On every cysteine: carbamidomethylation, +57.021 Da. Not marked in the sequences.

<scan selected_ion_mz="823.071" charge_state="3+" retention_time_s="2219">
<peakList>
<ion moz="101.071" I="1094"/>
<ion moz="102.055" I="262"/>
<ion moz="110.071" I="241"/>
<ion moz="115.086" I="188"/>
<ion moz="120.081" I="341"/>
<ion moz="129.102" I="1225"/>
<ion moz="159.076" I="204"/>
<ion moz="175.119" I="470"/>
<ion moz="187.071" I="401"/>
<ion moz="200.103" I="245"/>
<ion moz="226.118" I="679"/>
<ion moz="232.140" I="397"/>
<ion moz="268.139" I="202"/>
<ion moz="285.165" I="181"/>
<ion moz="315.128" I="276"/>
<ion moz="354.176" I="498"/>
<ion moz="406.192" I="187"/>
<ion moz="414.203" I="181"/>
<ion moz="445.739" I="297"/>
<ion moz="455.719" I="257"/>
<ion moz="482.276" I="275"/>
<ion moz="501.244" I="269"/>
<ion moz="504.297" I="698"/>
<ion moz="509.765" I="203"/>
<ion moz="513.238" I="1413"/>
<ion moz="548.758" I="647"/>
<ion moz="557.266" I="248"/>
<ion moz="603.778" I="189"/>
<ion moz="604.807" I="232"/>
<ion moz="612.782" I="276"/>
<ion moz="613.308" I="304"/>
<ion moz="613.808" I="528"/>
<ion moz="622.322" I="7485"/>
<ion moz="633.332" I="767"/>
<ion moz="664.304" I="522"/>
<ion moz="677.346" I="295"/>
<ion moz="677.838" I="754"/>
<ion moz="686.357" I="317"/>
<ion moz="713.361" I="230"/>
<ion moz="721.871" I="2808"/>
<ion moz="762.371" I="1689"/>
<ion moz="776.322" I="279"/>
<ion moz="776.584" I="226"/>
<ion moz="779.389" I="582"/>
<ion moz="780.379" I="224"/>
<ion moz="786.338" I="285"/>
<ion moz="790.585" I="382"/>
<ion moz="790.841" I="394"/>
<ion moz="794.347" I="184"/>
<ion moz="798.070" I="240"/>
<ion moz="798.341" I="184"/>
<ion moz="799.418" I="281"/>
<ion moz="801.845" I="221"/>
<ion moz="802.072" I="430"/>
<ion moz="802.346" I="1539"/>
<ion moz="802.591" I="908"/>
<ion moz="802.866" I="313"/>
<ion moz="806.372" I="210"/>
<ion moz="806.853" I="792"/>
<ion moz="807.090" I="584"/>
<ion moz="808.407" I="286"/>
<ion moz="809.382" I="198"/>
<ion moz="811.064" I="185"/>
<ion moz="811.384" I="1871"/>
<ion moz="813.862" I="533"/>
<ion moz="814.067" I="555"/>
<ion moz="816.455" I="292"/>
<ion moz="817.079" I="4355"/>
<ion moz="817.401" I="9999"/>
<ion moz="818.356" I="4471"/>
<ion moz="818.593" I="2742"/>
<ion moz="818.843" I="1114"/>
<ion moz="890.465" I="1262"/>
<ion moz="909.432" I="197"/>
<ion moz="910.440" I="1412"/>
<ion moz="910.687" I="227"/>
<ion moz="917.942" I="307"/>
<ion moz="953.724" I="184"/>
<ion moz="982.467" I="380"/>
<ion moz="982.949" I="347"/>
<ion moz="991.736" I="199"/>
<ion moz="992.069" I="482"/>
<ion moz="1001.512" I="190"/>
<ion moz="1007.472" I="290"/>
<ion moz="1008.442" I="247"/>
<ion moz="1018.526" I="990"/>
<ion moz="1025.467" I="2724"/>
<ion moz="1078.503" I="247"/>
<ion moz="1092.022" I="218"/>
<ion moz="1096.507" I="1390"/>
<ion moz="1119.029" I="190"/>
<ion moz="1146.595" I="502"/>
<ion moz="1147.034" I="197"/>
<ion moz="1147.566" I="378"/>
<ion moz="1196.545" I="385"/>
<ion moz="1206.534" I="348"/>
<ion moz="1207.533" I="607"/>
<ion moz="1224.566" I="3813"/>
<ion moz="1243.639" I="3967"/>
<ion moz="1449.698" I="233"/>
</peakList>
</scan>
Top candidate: QRESYFVDAQPQQKEEGSKGR [secure]
Mods: none
Share of listed intensity explained: 74%
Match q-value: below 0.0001
Assignments:
101.071,a1
102.055,E immonium
120.081,F immonium
159.076,internal-DA-CO
175.119,y1
187.071,internal-DA
200.103,internal-AQ
226.118,internal-QP
232.140,y2
268.139,b2-NH3
285.165,b2
315.128,internal-DAQ
354.176,internal-QPQ
406.192,b6^2
414.203,b3
445.739,y8^2
455.719,b7^2
501.244,b4
504.297,y5
509.765,y9^2
513.238,b8^2
548.758,b9^2
603.778,b10-H2O^2
612.782,b10^2
613.308,y11-H2O^2
613.808,y11-NH3^2
622.322,y11^2
633.332,y6
664.304,b5
677.346,y12-H2O^2
677.838,y12-NH3^2
686.357,y12^2
713.361,y13-NH3^2
721.871,y13^2
762.371,y7
779.389,y14^2
780.379,b13-H2O^2
794.347,b6-NH3
811.384,b6
817.079,prec-H2O^3
817.401,prec-NH3^3
890.465,y8
909.432,b15-NH3^2
910.440,b7
917.942,b15^2
982.467,b16^2
1001.512,y9-NH3
1007.472,b8-H2O
1008.442,b8-NH3
1018.526,y9
1025.467,b8
1078.503,b9-H2O
1092.022,y19^2
1096.507,b9
1146.595,y10
1147.034,b20^2
1206.534,b10-H2O
1207.533,b10-NH3
1224.566,b10
1243.639,y11
1449.698,b12

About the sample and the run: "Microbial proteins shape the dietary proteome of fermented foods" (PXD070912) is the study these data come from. Sample conditions: material: tempeh; extract: SDS lysate, S-Trap tryptic peptides. The proteins were cleaved with trypsin. The instrument in this experiment was Orbitrap Exploris 480; ions were fragmented by HCD.